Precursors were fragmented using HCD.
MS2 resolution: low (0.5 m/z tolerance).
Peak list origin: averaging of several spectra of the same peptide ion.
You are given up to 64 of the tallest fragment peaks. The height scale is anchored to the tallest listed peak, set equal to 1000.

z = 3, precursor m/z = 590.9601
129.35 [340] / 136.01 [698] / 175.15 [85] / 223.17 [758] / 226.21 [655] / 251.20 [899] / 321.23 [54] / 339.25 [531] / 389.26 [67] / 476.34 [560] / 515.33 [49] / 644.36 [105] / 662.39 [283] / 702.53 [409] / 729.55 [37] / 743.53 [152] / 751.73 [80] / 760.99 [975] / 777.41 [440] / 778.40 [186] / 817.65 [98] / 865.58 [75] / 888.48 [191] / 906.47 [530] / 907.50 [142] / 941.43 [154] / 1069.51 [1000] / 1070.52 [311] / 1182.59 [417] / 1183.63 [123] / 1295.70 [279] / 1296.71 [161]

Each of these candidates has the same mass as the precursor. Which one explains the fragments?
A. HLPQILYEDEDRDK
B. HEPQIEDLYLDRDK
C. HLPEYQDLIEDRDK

A (HLPQILYEDEDRDK). Matched b and y ions: 13 for A, 1 for B and 5 for C.

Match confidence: 0.99
Fragment ions: 1069.51 y8, 760.99 y12^2+, 251.20 b2, 223.17 a2, 136.01 imm. Y, 476.34 b4, 906.47 y7, 777.41 y6, 1182.59 y9, 702.53 b6, 1070.52 y8 M+1, 662.39 y5, 1295.70 y10, 888.48 y7-H2O, 778.40 y6 M+1, 1296.71 y10 M+1, 907.50 y7 M+1, 1183.63 y9 M+1, 644.36 y5-H2O, 817.65 y13^2+, 751.73 y12-H2O^2+, 865.58 b7, 515.33 y4-H2O